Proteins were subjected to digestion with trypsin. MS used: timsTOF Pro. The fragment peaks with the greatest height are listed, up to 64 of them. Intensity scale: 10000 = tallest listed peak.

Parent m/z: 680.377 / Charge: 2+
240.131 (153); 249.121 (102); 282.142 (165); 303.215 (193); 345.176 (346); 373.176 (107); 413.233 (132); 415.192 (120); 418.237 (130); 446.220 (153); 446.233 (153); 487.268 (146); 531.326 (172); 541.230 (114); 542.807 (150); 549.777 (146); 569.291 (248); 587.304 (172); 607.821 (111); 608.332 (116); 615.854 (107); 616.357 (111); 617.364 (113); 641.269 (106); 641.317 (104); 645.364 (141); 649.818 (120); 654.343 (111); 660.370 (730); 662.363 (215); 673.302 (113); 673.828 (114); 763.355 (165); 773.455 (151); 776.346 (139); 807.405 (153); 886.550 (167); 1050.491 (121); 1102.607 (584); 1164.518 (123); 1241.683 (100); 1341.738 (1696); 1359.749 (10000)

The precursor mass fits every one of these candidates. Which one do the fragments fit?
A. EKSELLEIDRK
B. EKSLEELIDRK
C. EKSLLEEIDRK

A, peptide EKSELLEIDRK. Compare the matched b and y ions: 10 for A, 8 for B and 7 for C.

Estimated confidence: 99%
Interpreted peaks: 303.215 (y2), 418.237 (y3), 531.326 (y4), 660.370 (y5), 773.455 (y6), 886.550 (y7), 1102.607 (y9), 615.854 (y10^2+), 345.176 (b3), 587.304 (b5), 542.807 (y9-H2O^2+), 240.131 (b2-H2O), 569.291 (b5-H2O), 1359.749 (prec), 616.357 (y10^2+ 13C)